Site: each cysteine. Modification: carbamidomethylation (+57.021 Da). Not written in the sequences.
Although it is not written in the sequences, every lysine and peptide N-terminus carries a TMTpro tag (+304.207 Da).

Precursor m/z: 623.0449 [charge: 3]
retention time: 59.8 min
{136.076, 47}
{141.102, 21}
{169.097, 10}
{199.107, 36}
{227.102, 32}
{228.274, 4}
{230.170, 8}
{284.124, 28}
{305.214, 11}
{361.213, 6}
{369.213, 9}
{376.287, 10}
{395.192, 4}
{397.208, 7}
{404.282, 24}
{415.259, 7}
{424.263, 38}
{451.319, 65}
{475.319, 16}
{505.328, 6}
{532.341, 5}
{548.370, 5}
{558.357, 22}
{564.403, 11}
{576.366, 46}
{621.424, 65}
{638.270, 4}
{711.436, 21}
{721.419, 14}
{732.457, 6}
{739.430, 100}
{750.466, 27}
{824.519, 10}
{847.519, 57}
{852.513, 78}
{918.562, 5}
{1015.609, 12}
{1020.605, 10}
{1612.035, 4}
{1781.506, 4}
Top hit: VATYLPAPEGLK (prob. 99%)
Modifications: only the fixed ones
Molecular formula: C75[13C]14H145N15[15N]4O23
Theoretical neutral mass: 1866.1112 Da
Intensity explained: 94%
Bond coverage: 11 of 11
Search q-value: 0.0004
Protein: Tenascin (TNC, P24821)
Residues: 708-719
Species: Homo sapiens
Residues the ladder does not order: none
Labelled peaks: imm. Y (136.076), internal-PA-CO (141.102), internal-PA (169.097), internal-PE-CO (199.107), internal-PE (227.102), internal-PEG (284.124), cleaved tag (305.214), a1 (376.287), internal-PAPE (395.192), internal-PEGL (397.208), b1 (404.282), y5-H2O²⁺ (415.259), y5²⁺ (424.263), y1 (451.319), b2 (475.319), a3 (548.370), b3-H2O (558.357), y2 (564.403), b3 (576.366), y3 (621.424), a4 (711.436), b4-H2O (721.419), y4-H2O (732.457), b4 (739.430), y4 (750.466), a5 (824.519), y5 (847.519), b5 (852.513), y6 (918.562), y7 (1015.609), b7 (1020.605)

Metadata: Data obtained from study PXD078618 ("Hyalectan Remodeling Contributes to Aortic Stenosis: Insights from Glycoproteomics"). The biological material was derived from Homo sapiens. Glycoproteomic profiling of human aortic valve leaflets to study extracellular matrix and proteoglycan (hyalectan) remodeling in calcific aortic valve disease. Control valves from transplant donors were compared with noncalcified and calcified regions of diseased valves, multiplexed by TMTpro labelling with a pooled reference channel. Protease: trypsin. Instrument used: Orbitrap Ascend. Fragmentation used: HCD.